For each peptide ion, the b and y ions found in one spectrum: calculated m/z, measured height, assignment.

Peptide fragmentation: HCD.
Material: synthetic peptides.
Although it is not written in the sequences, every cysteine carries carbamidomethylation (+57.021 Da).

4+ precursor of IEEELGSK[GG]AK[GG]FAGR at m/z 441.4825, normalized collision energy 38
BEGIN PEAKS
175.119 = 18 y1
225.627 = 1 y4²⁺
232.140 = 33 y2
243.134 = 43 b2
255.145 = 4 y6³⁺
303.178 = 60 y3
346.696 = 3 y5²⁺
372.177 = 19 b3
382.214 = 2 y6²⁺
450.246 = 100 y4
501.219 = 13 b4
503.283 = 7 y7²⁺
546.799 = 11 y8²⁺
575.310 = 6 y9²⁺
657.338 = 1 b10²⁺
692.384 = 26 y5
763.421 = 42 y6
1005.559 = 1 y7
1092.591 = 2 y8
1149.612 = 2 y9
END PEAKS

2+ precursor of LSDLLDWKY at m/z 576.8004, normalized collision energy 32
BEGIN PEAKS
182.081 = 18 y1
201.123 = 60 b2
310.176 = 68 y2
316.150 = 100 b3
429.234 = 27 b4
496.255 = 59 y3
542.318 = 4 b5
611.282 = 44 y4
657.345 = 6 b6
724.366 = 43 y5
837.451 = 23 y6
843.425 = 2 b7
952.477 = 54 y7
1039.510 = 74 y8
END PEAKS

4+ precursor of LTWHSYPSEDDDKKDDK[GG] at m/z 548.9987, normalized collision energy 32
BEGIN PEAKS
215.139 = 20 b2
261.156 = 23 y1
313.158 = 3 b5²⁺
374.203 = 6 y5²⁺
376.183 = 9 y2
431.717 = 17 y6²⁺
469.207 = 7 y11³⁺
489.230 = 13 y7²⁺
491.210 = 7 y3
538.277 = 7 b4
546.744 = 16 y8²⁺
598.259 = 41 y14³⁺
611.265 = 13 y9²⁺
619.305 = 12 y4
625.309 = 14 b5
654.781 = 37 y10²⁺
660.285 = 17 y15³⁺
666.281 = 4 b11²⁺
693.968 = 25 y16³⁺
703.307 = 100 y11²⁺
747.400 = 10 y5
784.839 = 8 y12²⁺
788.373 = 17 b6
828.355 = 28 y13²⁺
896.885 = 19 y14²⁺
977.453 = 7 y7
1092.480 = 10 y8
1221.523 = 4 y9
1308.555 = 8 y10
1405.608 = 5 y11
END PEAKS

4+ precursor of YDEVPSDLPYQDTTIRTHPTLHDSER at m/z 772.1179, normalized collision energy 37
BEGIN PEAKS
175.119 = 19 y1
279.098 = 100 b2
304.162 = 2 y2
322.143 = 2 y5²⁺
378.685 = 1 y6²⁺
391.194 = 46 y3
408.140 = 66 b3
429.209 = 1 y7²⁺
477.736 = 6 y8²⁺
506.221 = 6 y4
507.209 = 5 b4
546.265 = 1 y9²⁺
555.289 = 2 y14³⁺
643.279 = 9 y5
674.839 = 1 y11²⁺
723.022 = 6 y18³⁺
731.381 = 3 y12²⁺
756.363 = 6 y6
760.717 = 1 y19³⁺
781.905 = 4 y13²⁺
832.429 = 35 y14²⁺
857.411 = 4 y7
860.750 = 2 b22³⁺
889.943 = 14 y15²⁺
936.458 = 2 y24³⁺
953.972 = 16 y16²⁺
954.464 = 35 y8
1035.504 = 19 y17²⁺
1066.500 = 3 b18²⁺
1084.030 = 90 y18²⁺
1091.523 = 7 y9
1140.572 = 14 y19²⁺
1192.571 = 5 y10
1198.085 = 7 y20²⁺
1241.601 = 12 y21²⁺
1290.128 = 2 y22²⁺
1290.622 = 2 b22²⁺
1778.878 = 2 y15
END PEAKS

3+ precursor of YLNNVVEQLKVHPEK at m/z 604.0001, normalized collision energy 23
BEGIN PEAKS
277.155 = 18 b2
373.208 = 7 y3
391.198 = 3 b3
489.790 = 2 y8²⁺
505.241 = 1 b4
510.267 = 2 y4
554.311 = 3 y9²⁺
603.846 = 35 y10²⁺
609.336 = 1 y5
653.380 = 8 y11²⁺
703.377 = 1 b6
710.401 = 14 y12²⁺
737.430 = 1 y6
767.423 = 100 y13²⁺
767.922 = 74 b13²⁺
823.965 = 15 y14²⁺
832.444 = 1 b14²⁺
1107.616 = 1 y9
1206.684 = 1 y10
END PEAKS

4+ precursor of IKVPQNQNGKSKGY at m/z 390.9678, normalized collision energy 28
BEGIN PEAKS
182.081 = 7 y1
239.103 = 5 y2
242.186 = 9 b2
283.687 = 2 b5²⁺
320.177 = 2 y6²⁺
341.255 = 12 b3
367.198 = 2 y3
377.198 = 2 y7²⁺
407.539 = 38 y11³⁺
440.562 = 6 y12³⁺
441.227 = 7 y8²⁺
454.230 = 10 y4
483.260 = 80 y13³⁺
498.249 = 36 y9²⁺
562.278 = 6 y10²⁺
566.366 = 1 b5
582.325 = 1 y5
610.805 = 100 y11²⁺
639.346 = 5 y6
660.339 = 8 y12²⁺
753.389 = 6 y7
995.490 = 2 y9
END PEAKS

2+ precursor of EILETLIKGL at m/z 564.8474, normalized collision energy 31
BEGIN PEAKS
132.102 = 8 y1
189.123 = 11 y2
243.134 = 85 b2
272.197 = 1 y5²⁺
317.218 = 100 y3
322.721 = 1 y6²⁺
356.218 = 11 b3
430.302 = 35 y4
443.784 = 2 y8²⁺
485.261 = 3 b4
543.386 = 21 y5
586.308 = 4 b5
644.434 = 66 y6
699.392 = 5 b6
773.477 = 47 y7
812.476 = 2 b7
886.561 = 56 y8
997.593 = 2 b9
END PEAKS